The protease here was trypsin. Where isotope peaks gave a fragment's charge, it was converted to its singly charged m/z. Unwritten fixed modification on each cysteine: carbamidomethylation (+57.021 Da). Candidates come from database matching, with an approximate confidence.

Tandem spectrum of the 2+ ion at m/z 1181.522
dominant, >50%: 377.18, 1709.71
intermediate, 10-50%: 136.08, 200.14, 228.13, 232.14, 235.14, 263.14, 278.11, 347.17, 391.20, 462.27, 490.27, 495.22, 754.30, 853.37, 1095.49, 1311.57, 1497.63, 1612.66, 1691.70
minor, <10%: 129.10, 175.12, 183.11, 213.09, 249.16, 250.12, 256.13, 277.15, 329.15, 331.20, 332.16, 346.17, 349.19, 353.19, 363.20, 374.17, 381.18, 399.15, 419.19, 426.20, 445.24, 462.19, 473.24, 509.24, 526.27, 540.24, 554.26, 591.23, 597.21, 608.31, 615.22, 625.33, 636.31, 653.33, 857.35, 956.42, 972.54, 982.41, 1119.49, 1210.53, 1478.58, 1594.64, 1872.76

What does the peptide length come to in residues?
20 residues in total.

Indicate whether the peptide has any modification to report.
Yes. Modification(s): deamidation on N7.

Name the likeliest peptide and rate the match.
* VYNIYPN(deam)GETDLEVYEDDGR [99%]

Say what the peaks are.
175.12 y_1, 232.14 y_2, 347.17 y_3, 462.19 y_4, 591.23 y_5, 754.30 y_6, 853.37 y_7, 982.41 y_8, 1095.49 y_9, 1210.53 y_10, 1311.57 y_11, 1497.63 y_13, 1612.66 y_14, 1709.71 y_15, 1872.76 y_16, 263.14 b_2, 377.18 b_3, 490.27 b_4, 653.33 b_5, 1594.64 y_14-H2O, 1691.70 y_15-H2O, 473.24 b_4-NH3, 636.31 b_5-NH3, 235.14 a_2, 349.19 a_3, 462.27 a_4, 625.33 a_5, 200.14 internal NI-CO, 213.09 internal PN(deam), 228.13 internal NI, 249.16 internal IY-CO, 250.12 internal YN-CO, 277.15 internal IY, 278.11 internal YN, 391.20 internal YNI, 399.15 internal PN(deam)GE, 554.26 internal YNIY, 615.22 internal PN(deam)GETD, 136.08 immonium Y

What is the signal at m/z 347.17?
The m/z 347.17 peak is y_3, meaning the last 3 residues (DGR), charge 1+.

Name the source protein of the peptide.
SFRICE_010901 (SFRICE_010901, A0A2H1VS26, Spodoptera frugiperda), residues 684 to 703 (shared; other genes: 1).

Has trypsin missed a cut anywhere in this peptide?
No missed sites.